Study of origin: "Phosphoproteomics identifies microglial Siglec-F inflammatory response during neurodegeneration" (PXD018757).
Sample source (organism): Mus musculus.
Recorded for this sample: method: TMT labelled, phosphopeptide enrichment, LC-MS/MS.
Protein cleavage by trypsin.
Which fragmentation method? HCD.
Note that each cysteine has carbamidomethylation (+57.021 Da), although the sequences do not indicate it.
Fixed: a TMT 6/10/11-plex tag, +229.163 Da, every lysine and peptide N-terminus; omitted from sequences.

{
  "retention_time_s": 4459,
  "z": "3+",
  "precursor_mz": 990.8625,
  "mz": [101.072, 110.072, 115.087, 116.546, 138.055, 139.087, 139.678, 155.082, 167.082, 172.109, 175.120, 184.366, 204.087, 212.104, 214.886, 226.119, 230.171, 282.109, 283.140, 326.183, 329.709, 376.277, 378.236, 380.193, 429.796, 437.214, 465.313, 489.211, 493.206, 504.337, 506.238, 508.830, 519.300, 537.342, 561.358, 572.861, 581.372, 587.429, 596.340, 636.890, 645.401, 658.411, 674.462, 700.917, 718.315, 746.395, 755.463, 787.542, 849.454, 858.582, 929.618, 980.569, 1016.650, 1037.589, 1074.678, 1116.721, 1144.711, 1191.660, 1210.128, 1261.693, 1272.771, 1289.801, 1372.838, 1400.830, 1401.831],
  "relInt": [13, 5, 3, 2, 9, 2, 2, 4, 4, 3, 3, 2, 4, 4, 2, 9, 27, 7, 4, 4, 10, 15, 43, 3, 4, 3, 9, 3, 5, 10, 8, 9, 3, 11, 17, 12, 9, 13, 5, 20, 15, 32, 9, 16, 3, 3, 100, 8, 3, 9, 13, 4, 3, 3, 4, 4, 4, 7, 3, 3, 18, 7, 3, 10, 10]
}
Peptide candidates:
* KSLAASGAQQPDS(ph)PGGPQPPGQK (almost certain)
Chemical formula: C117[13C]12H212N32[15N]3O42P
Precursor error: +2.6 ppm
Intensity explained: 81%
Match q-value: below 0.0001
Protein: Intracellular hyaluronan-binding protein 4 (Habp4, Q9JKS5)
Position in protein: 96-118
Stretches of unproven order: P11-S13, P14-G15, P17-Q18
Explained peaks: y1 376.277; y2 504.337; y3 561.358; y4 658.411; y4^2 329.709; y5 755.463; y5^2 378.236; y7 980.569; y8 1037.589; y8^2 519.300; y10 1191.660; y10^2 596.340; b1 587.429; b2 674.462; b3 787.542; b4 858.582; b4^2 429.796; b5 929.618; b5^2 465.313; b6 1016.650; b6^2 508.830; b7^2 537.342; b8 1144.711; b8^2 572.861; b9 1272.771; b9^2 636.890; b10 1400.830; b10^2 700.917; a8 1116.721; a10 1372.838; internal PG 155.082; internal PGG 212.104; internal QP 226.119; internal GPQ 283.140; internal GPQP 380.193; internal PGGPQ 437.214; imm. Q 101.072; whole tag 230.171; b10+i 1401.831